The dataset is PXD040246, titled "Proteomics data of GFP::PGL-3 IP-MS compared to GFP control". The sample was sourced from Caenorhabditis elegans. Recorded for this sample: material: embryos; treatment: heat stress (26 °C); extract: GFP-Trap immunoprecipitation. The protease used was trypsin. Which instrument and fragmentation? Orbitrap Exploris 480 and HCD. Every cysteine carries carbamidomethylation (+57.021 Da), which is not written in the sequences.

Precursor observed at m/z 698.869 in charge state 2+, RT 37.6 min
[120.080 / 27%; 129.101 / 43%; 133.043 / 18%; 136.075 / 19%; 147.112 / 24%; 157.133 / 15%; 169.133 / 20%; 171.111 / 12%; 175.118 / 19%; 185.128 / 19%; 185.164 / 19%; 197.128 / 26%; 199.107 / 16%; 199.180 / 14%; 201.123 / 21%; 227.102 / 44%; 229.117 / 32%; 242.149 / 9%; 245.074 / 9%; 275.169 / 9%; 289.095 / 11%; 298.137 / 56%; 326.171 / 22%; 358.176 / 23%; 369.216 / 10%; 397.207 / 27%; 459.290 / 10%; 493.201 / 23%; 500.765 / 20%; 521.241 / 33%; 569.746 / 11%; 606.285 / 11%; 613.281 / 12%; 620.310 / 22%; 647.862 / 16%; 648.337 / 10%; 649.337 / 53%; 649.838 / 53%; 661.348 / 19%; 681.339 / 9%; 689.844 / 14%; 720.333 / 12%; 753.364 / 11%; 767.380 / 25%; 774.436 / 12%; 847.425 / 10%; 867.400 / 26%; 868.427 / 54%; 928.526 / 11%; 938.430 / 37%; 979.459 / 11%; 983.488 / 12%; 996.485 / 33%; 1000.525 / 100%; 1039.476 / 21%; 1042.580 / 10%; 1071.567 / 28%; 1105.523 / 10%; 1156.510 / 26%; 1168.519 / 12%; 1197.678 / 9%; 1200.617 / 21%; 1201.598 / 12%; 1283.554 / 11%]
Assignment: VPEAPEISDALQK
Confidence: 0.99
Monoisotopic mass: 1395.7246 Da; Share of listed intensity explained: 43%; Bond coverage: 9 of 12; Taxon: Caenorhabditis elegans
Fragment assignments:
[120.080 / 27% <unassigned>; 129.101 / 43% <y(1)-H2O>; 133.043 / 18% <unassigned>; 136.075 / 19% <unassigned>; 147.112 / 24% <y(1)>; 157.133 / 15% <unassigned>; 169.133 / 20% <a(2)>; 171.111 / 12% <unassigned>; 175.118 / 19% <unassigned>; 185.128 / 19% <unassigned>; 185.164 / 19% <unassigned>; 197.128 / 26% <b(2)>; 199.107 / 16% <unassigned>; 199.180 / 14% <unassigned>; 201.123 / 21% <unassigned>; 227.102 / 44% <unassigned>; 229.117 / 32% <unassigned>; 242.149 / 9% <unassigned>; 245.074 / 9% <unassigned>; 275.169 / 9% <y(2)>; 289.095 / 11% <unassigned>; 298.137 / 56% <internal PEA>; 326.171 / 22% <b(3)>; 358.176 / 23% <unassigned>; 369.216 / 10% <unassigned>; 397.207 / 27% <b(4)>; 459.290 / 10% <y(4)>; 493.201 / 23% <unassigned>; 500.765 / 20% <y(9) 2+>; 521.241 / 33% <unassigned>; 569.746 / 11% <unassigned>; 606.285 / 11% <unassigned>; 613.281 / 12% <internal PEISDA>; 620.310 / 22% <unassigned>; 647.862 / 16% <unassigned>; 648.337 / 10% <unassigned>; 649.337 / 53% <y(12) 2+>; 649.838 / 53% <y(12) 2+ isotope>; 661.348 / 19% <y(6)>; 681.339 / 9% <unassigned>; 689.844 / 14% <unassigned>; 720.333 / 12% <unassigned>; 753.364 / 11% <unassigned>; 767.380 / 25% <unassigned>; 774.436 / 12% <y(7)>; 847.425 / 10% <unassigned>; 867.400 / 26% <unassigned>; 868.427 / 54% <unassigned>; 928.526 / 11% <unassigned>; 938.430 / 37% <b(9)>; 979.459 / 11% <unassigned>; 983.488 / 12% <y(9)-NH3>; 996.485 / 33% <unassigned>; 1000.525 / 100% <y(9)>; 1039.476 / 21% <unassigned>; 1042.580 / 10% <unassigned>; 1071.567 / 28% <y(10)>; 1105.523 / 10% <unassigned>; 1156.510 / 26% <unassigned>; 1168.519 / 12% <unassigned>; 1197.678 / 9% <unassigned>; 1200.617 / 21% <y(11)>; 1201.598 / 12% <unassigned>; 1283.554 / 11% <unassigned>]